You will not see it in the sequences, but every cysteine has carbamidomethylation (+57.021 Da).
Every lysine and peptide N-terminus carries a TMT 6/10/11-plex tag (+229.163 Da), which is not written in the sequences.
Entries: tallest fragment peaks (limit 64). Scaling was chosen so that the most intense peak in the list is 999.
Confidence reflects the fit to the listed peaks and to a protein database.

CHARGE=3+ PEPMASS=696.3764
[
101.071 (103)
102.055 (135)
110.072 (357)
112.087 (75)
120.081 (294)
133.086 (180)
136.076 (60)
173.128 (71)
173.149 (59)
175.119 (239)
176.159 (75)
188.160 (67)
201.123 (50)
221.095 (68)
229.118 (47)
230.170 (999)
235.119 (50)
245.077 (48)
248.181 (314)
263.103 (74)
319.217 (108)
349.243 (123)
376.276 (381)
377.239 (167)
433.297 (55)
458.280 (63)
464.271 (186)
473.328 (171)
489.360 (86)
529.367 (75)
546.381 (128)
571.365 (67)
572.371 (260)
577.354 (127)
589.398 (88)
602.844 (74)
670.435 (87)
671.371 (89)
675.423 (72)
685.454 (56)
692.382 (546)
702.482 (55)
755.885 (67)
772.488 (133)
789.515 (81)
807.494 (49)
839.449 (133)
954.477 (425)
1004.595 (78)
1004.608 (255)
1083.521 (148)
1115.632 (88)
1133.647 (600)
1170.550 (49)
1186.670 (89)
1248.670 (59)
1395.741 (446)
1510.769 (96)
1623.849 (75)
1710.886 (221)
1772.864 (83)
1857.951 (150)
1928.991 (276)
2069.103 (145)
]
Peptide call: FSIDFDESQSIGKR, probability 99%
Elemental formula: C87[13C]8H149N21[15N]2O29; Calculated mass: 2086.1101 Da; Precursor error: -1.3 ppm; Protein match: Glycine--tRNA ligase (glyQS, P67034); Position in protein: 397-410; Species: Staphylococcus aureus; Precursor neutral mass: 2086.107 Da
Peak identities:
ion	m/z
Q immonium	101.07
E immonium	102.06
R-NH3 immonium	112.09
F immonium	120.08
internal SI-CO	173.13
y1	175.12
internal SI	201.12
internal ID	229.12
tag ion	230.17
internal DE	245.08
internal DF	263.10
a1	349.24
b1	377.24
b2	464.27
y3-NH3	572.37
b3	577.35
y3	589.40
y4-NH3	685.45
b4	692.38
y4	702.48
y11²⁺	755.89
y5-NH3	772.49
y5	789.52
b5	839.45
b6	954.48
y7	1004.61
b7	1083.52
y8-H2O	1115.63
y8	1133.65
b8	1170.55
y9	1248.67
y10	1395.74
y11	1510.77
y12	1623.85
y13	1710.89

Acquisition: The analysed material came from Staphylococcus aureus. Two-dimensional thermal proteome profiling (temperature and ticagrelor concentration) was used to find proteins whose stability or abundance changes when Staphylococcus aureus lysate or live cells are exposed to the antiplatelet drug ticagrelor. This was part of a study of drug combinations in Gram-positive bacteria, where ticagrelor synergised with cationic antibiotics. Sample details: tmt mix: ticagrelor doses and temperatures (2D thermal proteome profiling). Cleaved with trypsin. MS instrument: Q Exactive.